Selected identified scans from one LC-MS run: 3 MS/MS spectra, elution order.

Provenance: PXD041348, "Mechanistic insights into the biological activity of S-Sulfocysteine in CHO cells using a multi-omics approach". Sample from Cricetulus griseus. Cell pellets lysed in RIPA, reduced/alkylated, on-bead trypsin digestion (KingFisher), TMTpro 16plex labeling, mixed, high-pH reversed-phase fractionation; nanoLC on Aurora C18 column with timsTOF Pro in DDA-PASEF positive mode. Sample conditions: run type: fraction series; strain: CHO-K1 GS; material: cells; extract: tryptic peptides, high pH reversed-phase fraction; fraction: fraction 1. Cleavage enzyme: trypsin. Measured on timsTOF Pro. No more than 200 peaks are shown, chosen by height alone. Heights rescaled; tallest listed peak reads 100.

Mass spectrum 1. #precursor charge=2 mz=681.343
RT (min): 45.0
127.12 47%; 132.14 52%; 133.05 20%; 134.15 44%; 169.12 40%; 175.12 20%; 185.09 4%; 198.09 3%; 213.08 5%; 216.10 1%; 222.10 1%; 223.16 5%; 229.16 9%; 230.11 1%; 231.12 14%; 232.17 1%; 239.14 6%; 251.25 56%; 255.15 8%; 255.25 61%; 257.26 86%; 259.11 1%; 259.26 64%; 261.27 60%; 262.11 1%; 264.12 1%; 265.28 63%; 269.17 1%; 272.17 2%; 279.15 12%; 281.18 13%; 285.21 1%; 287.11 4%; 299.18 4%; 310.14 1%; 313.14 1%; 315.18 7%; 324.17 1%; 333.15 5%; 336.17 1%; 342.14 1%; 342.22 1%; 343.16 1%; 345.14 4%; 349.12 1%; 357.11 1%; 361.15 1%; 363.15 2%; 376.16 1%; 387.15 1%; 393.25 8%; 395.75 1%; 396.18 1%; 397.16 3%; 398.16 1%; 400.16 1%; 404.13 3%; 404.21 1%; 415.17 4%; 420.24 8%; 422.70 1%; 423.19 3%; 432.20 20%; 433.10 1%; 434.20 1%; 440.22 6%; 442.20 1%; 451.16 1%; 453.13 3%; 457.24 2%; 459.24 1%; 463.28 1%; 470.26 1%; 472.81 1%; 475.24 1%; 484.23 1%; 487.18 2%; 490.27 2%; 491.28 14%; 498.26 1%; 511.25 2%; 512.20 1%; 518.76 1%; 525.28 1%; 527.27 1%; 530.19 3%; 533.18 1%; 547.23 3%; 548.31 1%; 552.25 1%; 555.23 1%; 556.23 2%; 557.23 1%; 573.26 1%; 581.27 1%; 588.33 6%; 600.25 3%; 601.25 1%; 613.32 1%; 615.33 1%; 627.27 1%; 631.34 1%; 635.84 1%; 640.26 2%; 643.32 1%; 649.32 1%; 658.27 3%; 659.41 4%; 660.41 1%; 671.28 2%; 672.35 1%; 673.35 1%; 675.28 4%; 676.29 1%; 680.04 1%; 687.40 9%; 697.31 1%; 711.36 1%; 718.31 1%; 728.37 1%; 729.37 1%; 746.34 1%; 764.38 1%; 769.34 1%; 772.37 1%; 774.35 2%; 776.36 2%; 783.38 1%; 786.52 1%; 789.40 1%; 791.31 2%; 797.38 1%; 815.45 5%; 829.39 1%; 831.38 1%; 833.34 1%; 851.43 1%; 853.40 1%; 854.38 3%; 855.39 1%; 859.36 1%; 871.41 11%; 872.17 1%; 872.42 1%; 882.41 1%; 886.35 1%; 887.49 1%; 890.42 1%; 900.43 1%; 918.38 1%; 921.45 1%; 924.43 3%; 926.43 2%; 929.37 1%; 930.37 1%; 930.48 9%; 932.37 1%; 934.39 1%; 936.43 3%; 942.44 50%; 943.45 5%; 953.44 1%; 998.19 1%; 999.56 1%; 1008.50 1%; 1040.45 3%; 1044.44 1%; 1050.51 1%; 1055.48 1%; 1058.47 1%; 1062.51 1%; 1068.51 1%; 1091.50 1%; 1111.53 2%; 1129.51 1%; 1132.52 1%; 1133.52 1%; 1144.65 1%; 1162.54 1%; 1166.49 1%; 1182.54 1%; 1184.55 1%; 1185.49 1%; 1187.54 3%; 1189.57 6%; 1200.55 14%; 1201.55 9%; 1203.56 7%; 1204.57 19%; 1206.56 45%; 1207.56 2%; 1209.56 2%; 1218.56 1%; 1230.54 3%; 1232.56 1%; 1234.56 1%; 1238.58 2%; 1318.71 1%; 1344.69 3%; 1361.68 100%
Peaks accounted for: prec at 1361.68 | reporter at 132.14 | y8 at 942.44 | reporter at 127.12 | reporter at 134.15 | y1 at 175.12 | y3 at 432.20 | b2 at 491.28 | y7 at 871.41 | b4 at 687.40 | b6 at 930.48 | b1 at 420.24 | y2-17 at 255.15 | b3 at 588.33 | y8 M+1 at 943.45 | b5 at 815.45 | a4 at 659.41 | y3-17 at 415.17 | y5 at 675.28 | y4 at 547.23 | y5-17 at 658.27 | y8-18 at 924.43 | y7-17 at 854.38 | y4-17 at 530.19 | y2 at 272.17 | y6 at 774.35 | a2 at 463.28 | a4 M+1 at 660.41 | y7-18 at 853.40 | y5 M+1 at 676.29 | prec-18^2+ at 672.35 | y7-17 M+1 at 855.39
Match: [TMTpro]-DAPVQDC[Carbamidomethyl]PR (99%)

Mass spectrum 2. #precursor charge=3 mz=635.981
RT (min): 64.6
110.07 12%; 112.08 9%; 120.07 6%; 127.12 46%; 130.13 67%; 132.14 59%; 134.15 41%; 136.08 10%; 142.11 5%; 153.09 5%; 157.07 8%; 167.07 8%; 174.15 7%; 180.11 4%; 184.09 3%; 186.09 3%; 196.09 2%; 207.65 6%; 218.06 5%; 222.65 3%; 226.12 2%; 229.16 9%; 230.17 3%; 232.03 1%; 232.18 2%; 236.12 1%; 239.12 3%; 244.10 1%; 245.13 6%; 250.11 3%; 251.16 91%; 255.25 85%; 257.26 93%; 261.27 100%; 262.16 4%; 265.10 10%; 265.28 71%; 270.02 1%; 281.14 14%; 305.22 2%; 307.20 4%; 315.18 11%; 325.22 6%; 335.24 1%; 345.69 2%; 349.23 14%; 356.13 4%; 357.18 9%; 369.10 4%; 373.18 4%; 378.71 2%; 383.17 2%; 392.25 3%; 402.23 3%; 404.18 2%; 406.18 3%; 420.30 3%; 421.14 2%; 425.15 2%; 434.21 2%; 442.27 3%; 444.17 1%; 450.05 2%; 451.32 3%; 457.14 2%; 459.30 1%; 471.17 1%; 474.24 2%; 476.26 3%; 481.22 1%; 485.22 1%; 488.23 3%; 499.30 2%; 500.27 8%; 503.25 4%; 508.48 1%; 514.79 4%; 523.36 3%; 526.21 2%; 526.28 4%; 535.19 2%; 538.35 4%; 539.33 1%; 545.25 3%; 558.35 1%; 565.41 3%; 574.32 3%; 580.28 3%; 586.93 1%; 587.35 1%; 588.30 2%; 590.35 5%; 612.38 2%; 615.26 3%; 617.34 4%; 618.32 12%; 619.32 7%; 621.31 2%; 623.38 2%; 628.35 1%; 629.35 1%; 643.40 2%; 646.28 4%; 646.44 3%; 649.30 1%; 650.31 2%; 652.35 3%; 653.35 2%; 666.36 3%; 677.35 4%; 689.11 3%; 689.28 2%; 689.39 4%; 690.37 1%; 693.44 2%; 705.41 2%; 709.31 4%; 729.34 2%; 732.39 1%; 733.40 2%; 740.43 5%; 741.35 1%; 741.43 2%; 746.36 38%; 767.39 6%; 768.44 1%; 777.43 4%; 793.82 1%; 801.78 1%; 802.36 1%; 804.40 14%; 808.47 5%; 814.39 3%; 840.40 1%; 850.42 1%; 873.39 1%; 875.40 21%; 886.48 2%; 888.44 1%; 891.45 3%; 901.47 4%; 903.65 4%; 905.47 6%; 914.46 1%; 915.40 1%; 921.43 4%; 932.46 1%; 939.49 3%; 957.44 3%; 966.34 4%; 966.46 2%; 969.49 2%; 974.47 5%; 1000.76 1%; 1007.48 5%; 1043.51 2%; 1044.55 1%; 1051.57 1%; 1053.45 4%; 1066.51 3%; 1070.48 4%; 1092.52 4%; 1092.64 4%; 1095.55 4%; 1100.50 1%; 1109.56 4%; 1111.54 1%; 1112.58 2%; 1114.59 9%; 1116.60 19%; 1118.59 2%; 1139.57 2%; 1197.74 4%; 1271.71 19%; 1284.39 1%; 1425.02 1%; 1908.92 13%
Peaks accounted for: reporter at 130.13 | reporter at 132.14 | reporter at 127.12 | reporter at 134.15 | y7 at 746.36 | y8 at 875.40 | b5 at 804.40 | y2-17 at 245.13 | a3 at 590.35 | y9 at 974.47 | y13^2+ at 709.31 | b4 at 689.39 | b1 at 392.25 | y9-17 at 957.44 | y7-17 at 729.34 | b6-18 at 914.46 | b6 at 932.46 | y6 at 649.30
Match: [TMTpro]-SPEADQVEPAC[Carbamidomethyl]GVSR (90%)

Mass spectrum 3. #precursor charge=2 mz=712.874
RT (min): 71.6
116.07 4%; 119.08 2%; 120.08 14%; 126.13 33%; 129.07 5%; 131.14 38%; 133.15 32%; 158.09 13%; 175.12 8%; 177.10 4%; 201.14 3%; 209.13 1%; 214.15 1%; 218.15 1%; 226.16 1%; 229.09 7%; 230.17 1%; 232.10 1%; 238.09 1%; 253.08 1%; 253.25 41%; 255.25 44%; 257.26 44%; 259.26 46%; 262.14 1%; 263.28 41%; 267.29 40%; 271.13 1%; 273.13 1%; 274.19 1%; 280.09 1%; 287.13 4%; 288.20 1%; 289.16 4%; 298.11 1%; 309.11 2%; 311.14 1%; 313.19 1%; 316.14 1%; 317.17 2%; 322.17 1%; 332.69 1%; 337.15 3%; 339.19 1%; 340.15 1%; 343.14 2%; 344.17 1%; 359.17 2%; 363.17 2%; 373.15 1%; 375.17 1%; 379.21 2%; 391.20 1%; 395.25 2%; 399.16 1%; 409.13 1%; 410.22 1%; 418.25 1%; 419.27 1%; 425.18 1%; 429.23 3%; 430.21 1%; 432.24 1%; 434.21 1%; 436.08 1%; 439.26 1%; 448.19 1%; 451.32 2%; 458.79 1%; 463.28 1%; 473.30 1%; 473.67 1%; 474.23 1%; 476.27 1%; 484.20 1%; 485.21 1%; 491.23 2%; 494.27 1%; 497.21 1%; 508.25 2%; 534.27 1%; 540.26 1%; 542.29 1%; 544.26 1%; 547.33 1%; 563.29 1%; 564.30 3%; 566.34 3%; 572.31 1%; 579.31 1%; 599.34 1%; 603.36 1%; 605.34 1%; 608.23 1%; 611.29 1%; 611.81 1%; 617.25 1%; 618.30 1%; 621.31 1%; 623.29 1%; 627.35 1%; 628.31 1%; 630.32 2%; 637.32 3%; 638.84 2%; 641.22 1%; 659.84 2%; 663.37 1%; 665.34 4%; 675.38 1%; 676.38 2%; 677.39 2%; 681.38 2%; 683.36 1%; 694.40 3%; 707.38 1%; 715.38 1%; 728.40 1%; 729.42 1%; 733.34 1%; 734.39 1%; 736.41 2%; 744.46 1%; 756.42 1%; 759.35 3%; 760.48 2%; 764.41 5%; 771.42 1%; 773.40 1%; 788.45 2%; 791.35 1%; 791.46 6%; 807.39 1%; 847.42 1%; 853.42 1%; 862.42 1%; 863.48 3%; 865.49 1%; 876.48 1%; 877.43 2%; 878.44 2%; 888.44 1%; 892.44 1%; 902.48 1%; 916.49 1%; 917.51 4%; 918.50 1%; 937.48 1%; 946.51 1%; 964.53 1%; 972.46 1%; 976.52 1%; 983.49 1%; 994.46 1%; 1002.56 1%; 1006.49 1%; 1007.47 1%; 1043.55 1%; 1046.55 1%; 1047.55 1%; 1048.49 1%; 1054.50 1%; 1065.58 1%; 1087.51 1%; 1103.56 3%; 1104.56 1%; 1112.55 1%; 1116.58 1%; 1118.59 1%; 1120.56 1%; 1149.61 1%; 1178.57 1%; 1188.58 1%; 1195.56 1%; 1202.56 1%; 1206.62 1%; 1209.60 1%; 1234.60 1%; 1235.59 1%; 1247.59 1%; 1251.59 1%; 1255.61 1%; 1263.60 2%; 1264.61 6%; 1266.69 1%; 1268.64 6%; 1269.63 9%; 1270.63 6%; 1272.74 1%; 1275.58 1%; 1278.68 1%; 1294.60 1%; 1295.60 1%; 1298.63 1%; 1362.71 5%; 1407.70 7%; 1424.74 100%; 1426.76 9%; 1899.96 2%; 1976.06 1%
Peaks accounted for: prec at 1424.74 | reporter at 131.14 | reporter at 126.13 | reporter at 133.15 | immonium F at 120.08 | y1-17 at 158.09 | y1 at 175.12 | b6 at 917.51 | b8 at 1103.56 | y4-17 at 491.23 | y4 at 508.25 | y3 at 379.21 | b5 at 788.45 | b2 at 476.27 | b4 at 675.38 | b7 at 1046.55 | b6 M+1 at 918.50 | b7 M+1 at 1047.55 | b5-17 at 771.42 | b8 M+1 at 1104.56 | y9 at 1006.49 | y6-17 at 733.34
Match: [TMTpro]-NGAQIEEGFR (90%)